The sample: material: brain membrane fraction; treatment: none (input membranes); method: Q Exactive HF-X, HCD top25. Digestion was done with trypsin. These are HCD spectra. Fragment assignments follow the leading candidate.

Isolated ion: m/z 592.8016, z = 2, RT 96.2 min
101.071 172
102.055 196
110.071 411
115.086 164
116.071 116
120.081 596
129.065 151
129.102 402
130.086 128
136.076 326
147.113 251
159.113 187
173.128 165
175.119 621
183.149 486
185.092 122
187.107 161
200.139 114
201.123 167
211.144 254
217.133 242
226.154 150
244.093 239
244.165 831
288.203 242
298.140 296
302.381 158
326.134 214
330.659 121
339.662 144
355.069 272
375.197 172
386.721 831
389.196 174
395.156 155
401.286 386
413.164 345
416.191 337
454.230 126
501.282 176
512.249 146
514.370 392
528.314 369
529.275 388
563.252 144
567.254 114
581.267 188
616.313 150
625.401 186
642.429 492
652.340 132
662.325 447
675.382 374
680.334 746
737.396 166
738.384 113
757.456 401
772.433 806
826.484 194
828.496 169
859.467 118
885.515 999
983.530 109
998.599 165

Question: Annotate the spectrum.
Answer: y1 +K 147.113, y2 +P 244.165, y5 +GNI 528.314, y6 +F 675.382, y7 +P 772.433, y7++ 386.721, y8 +S 859.467, b3 +[Gln->pyro-Glu]-QDV 326.134, b4 +S 413.164, y1-H2O 129.102, y1-NH3 130.086, y2-H2O 226.154, b4-H2O 395.156, a3 298.140, internal PFGN 416.191, internal PFGNI 529.275, immonium Q 101.071, immonium F 120.081

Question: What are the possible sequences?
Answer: [Gln->pyro-Glu]-QDVSPFGNIPK [99%]
Another precursor seems to contribute: LDGHGTVPLGADQILLR, 3+, precursor 592.33. Ions: y1 175.119, y2 288.203, y3 401.286, y4 514.370, b6 581.267, y5 642.429, b7 680.334, y6 757.456, y7 828.496, y8 885.515, y9 998.599